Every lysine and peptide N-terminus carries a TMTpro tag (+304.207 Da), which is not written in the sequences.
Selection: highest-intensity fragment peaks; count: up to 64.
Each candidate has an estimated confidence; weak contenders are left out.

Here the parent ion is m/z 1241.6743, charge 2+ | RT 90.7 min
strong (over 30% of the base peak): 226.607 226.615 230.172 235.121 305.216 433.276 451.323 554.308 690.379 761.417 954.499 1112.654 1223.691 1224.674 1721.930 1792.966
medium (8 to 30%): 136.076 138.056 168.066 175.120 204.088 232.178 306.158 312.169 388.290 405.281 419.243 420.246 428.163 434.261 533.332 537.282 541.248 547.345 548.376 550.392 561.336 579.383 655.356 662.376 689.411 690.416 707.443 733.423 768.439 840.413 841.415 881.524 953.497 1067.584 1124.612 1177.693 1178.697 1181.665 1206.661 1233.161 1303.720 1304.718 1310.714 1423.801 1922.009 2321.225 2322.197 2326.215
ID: QQEAPSNLSVNELLTPQGPR, 0.99
Modified residues: only the fixed ones
Molecular formula: C100[13C]7H177N29[15N]2O36
Monoisotopic mass: 2481.3148 Da
Mass error: +7.7 ppm
Intensity explained: 44%
From protein: non-specific serine/threonine protein kinase (Araf, Q8CAD1)
Residues: 167-186
Precursor neutral mass: 2481.334 Da
Assigned peaks: y11 1223.69; y16 1721.93; b4 761.42; b3 690.38; cleaved tag 305.22; y5 554.31; b1 433.28; y17 1792.97; b2 561.34; y1 175.12; y8 881.52; y12 1310.71; y6 655.36; prec-NH3++ 1233.16; a4 733.42; y5-NH3 537.28; y11-NH3 1206.66; y10 1124.61; a1 405.28; y7 768.44; y18 1922.01; y13 1423.80; y3-NH3 312.17

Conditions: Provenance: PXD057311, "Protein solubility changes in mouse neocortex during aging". The sample originates from Mus musculus. Neocortex tissue fractions run on short gels, in-gel trypsin digestion, TMT 18-plex labelling, pooling, basic pH reverse phase fractionation, nano C18 LC-MS/MS (90 min gradient) in data-dependent HCD mode on an Orbitrap. Experimental condition: run type: fraction series; material: neocortex; fraction: basic pH fraction 64. Protease: trypsin. Spectra from Orbitrap Exploris 480, fragmentation method HCD.